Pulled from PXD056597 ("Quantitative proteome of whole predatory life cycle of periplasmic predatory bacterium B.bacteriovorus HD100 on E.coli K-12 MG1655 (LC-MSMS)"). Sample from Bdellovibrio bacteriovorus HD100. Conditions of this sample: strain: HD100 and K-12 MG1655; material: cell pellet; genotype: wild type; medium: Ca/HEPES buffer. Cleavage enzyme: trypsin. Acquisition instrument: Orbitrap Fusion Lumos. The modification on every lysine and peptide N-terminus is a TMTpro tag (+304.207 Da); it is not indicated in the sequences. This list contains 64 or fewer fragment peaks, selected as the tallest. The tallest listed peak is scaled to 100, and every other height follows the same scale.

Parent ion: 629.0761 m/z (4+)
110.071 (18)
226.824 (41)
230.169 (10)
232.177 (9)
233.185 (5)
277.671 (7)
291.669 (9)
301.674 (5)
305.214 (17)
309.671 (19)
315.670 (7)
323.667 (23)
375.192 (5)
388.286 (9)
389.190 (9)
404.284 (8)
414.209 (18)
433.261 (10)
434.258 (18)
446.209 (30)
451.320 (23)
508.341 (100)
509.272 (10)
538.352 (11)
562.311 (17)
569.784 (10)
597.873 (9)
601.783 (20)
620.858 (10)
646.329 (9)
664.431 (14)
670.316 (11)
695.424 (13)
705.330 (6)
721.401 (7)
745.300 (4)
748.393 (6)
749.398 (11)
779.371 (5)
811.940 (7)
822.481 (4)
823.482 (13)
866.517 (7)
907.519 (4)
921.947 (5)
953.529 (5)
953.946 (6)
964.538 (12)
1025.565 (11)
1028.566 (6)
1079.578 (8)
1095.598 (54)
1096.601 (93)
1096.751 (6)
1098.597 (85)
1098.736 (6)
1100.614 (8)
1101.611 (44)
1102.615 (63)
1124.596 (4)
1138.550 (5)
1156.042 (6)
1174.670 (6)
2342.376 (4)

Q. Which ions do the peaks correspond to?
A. 110.071 imm(H) | 305.214 tag ion | 323.667 b3++ | 389.190 b4++ | 446.209 b5++ | 451.320 y1+ | 508.341 y2+ | 509.272 b2+ | 601.783 b8++ | 646.329 b3+ | 664.431 y4+ | 670.316 b9++ | 811.940 y14++ | 907.519 y7+ | 953.946 b16++ | 964.538 y8+ | 1174.670 y10+

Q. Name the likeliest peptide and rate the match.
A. GM(+15.99)HMNPVDHPLGGGEGVGK - 0.99

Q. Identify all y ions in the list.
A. y1, y2, y4, y7, y8, y10 and y14.